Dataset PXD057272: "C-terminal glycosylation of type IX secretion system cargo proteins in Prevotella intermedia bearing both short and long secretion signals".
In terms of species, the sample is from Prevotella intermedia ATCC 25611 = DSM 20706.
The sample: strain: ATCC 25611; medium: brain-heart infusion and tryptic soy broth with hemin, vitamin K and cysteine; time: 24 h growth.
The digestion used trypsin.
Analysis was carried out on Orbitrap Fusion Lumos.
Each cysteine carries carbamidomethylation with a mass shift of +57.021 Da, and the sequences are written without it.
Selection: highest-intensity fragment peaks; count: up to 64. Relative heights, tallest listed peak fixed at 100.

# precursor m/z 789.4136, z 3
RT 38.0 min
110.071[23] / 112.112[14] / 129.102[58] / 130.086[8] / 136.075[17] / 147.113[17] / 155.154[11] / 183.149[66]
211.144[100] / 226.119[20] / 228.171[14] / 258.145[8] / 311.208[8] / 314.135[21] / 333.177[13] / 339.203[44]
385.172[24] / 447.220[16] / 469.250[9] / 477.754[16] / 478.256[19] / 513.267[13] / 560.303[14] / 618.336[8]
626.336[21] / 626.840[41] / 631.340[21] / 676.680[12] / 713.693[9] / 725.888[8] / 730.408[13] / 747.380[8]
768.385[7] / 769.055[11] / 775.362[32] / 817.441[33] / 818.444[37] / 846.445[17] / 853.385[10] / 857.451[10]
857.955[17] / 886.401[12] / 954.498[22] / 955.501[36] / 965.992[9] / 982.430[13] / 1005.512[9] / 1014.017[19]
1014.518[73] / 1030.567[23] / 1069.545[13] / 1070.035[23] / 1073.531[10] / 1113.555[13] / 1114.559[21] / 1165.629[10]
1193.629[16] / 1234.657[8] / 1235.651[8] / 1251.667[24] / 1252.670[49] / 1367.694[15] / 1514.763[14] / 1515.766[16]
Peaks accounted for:
  147.113 y1
  333.177 y3
  447.220 y4
  560.303 y5
  631.340 y6
  730.408 y7
  817.441 y8
  954.498 y9
  477.754 y9(2+)
  1251.667 y12
  626.336 y12(2+)
  129.102 y1-H2O
  130.086 y1-NH3
  258.145 y2-H2O
  110.071 imm H
Proposed sequence: IVQPTDAKFDPSIHSVALNGEK, very likely, 90%
Modified residues: none | Chemical formula: C105H168N28O34 | Calculated mass: 2365.2278 Da | Matched intensity: 23% | Cleavages seen: 9 of 21 | Neutral mass: 2365.219 Da
Likely interfering peptide: LSGDRFAVIAYKEYGDM[Oxidation]M[Oxidation]LR [z=3] - b7 747.380, b8 846.445, b10 1030.567, b11 1193.629